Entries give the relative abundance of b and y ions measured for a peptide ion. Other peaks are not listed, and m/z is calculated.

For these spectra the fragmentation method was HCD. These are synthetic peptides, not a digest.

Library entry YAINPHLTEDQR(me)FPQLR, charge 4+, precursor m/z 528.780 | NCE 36
175.1190 15% (y1)
479.7827 100% (y7^2+)
513.3143 12% (y4)
518.6110 28% (y12^3+)
537.2961 5% (y8^2+)
550.9619 16% (y13^3+)
601.8174 4% (y9^2+)
626.6709 1% (y15^3+)
650.3499 3% (y16^3+)
652.3413 29% (y10^2+)
660.3828 6% (y5)
708.8834 57% (y11^2+)
777.4128 21% (y12^2+)
825.9391 38% (y13^2+)
882.9606 11% (y14^2+)
958.5581 3% (y7)

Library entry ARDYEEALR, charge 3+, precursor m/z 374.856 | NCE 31
172.0899 2% (b3^2+)
175.1190 66% (y1)
180.1237 4% (y3^2+)
228.1455 12% (b2)
288.2030 52% (y2)
343.1725 100% (b3)
359.2401 95% (y3)
488.2827 97% (y4)
506.2358 87% (b4)
617.3253 8% (y5)
635.2784 52% (b5)
764.3210 11% (b6)

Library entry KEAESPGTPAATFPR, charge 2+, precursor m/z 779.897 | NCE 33
175.1190 2% (y1)
258.1448 8% (b2)
272.1717 8% (y2)
329.1819 7% (b3)
419.2401 4% (y3)
458.2245 8% (b4)
507.7720 4% (y10^2+)
520.2878 3% (y4)
545.2566 15% (b5)
551.2880 2% (y11^2+)
591.3250 3% (y5)
642.3093 2% (b6)
662.3621 2% (y6)
699.3308 1% (b7)
759.4148 39% (y7)
800.3785 6% (b8)
860.4625 5% (y8)
917.4839 13% (y9)
1014.5367 100% (y10)
1101.5687 43% (y11)
1230.6113 15% (y12)
1287.6216 2% (b13)
1301.6484 28% (y13)
1430.6910 12% (y14)

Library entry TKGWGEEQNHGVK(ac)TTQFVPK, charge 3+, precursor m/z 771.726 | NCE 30
147.1128 13% (y1)
230.1499 26% (b2)
244.1656 100% (y2)
287.1714 5% (b3)
343.2340 6% (y3)
473.2507 5% (b4)
490.3024 2% (y4)
584.2625 2% (b10^2+)
612.7733 5% (b11^2+)
659.3148 2% (b6)
662.3074 4% (b12^2+)
699.3804 2% (y12^2+)
719.4086 2% (y6)
747.3602 9% (b13^2+)
797.8840 9% (b14^2+)
820.4564 4% (y7)
848.4079 6% (b15^2+)
892.4523 3% (y15^2+)
912.4372 23% (b16^2+)
920.9630 19% (y16^2+)
985.9714 18% (b17^2+)
990.5618 7% (y8)
1014.0027 8% (y17^2+)
1035.5056 12% (b18^2+)
1042.5134 42% (y18^2+)
1594.7609 2% (b14)
1840.9188 2% (y16)

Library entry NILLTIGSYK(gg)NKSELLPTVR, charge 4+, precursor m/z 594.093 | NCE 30
175.1190 10% (y1)
228.1343 38% (b2)
236.6475 24% (y4^2+)
341.2183 12% (b3)
375.2350 5% (y3)
472.2878 96% (y4)
521.8164 2% (y9^2+)
555.3501 4% (b5)
569.3126 3% (y14^3+)
578.8379 3% (y10^2+)
585.3719 16% (y5)
607.0073 6% (y15^3+)
634.6947 4% (b16^3+)
640.6898 10% (y16^3+)
678.3845 7% (y17^3+)
698.4559 12% (y6)
699.9068 13% (y11^2+)
716.0792 4% (y18^3+)
781.4385 13% (y12^2+)
812.4876 3% (b8)
824.9545 21% (y13^2+)
827.4985 7% (y7)
853.4652 100% (y14^2+)
910.0073 38% (y15^2+)
914.5306 11% (y8)
960.5311 62% (y16^2+)
1017.0731 4% (y17^2+)
1156.6685 3% (y10)

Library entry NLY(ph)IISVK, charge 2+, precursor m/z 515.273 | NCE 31
147.1128 28% (y1)
228.1343 19% (b2)
246.1812 12% (y2)
333.2133 60% (y3)
446.2973 30% (y4)
458.2512 27% (y7^2+)
471.1639 10% (b3)
559.3813 33% (y5)
584.2480 7% (b4)
697.3320 2% (b5)
802.4110 100% (y6)
915.4951 9% (y7)

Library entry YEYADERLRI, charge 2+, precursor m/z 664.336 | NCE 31
288.2030 11% (y2)
293.1132 68% (b2)
343.7190 100% (y5^2+)
401.2871 5% (y3)
456.1765 13% (b3)
518.2827 70% (y8^2+)
557.3882 5% (y4)
582.8040 7% (y9^2+)
598.7884 29% (b9^2+)
642.2406 9% (b5)
686.4308 11% (y5)
927.3843 9% (b7)

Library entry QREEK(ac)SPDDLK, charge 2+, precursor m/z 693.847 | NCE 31
147.1128 32% (y1)
260.1969 61% (y2)
285.1670 4% (b2)
375.2238 14% (y3)
414.2096 1% (b3)
506.7383 2% (b8^2+)
543.2521 9% (b4)
564.2518 10% (b9^2+)
587.3035 16% (y5)
620.7938 4% (b10^2+)
674.3356 8% (y6)
713.3577 11% (b5)
800.3897 25% (b6)
844.4411 3% (y7)
973.4836 1% (y8)
1012.4694 22% (b8)
1102.5262 3% (y9)
1127.4963 100% (b9)
1240.5804 18% (b10)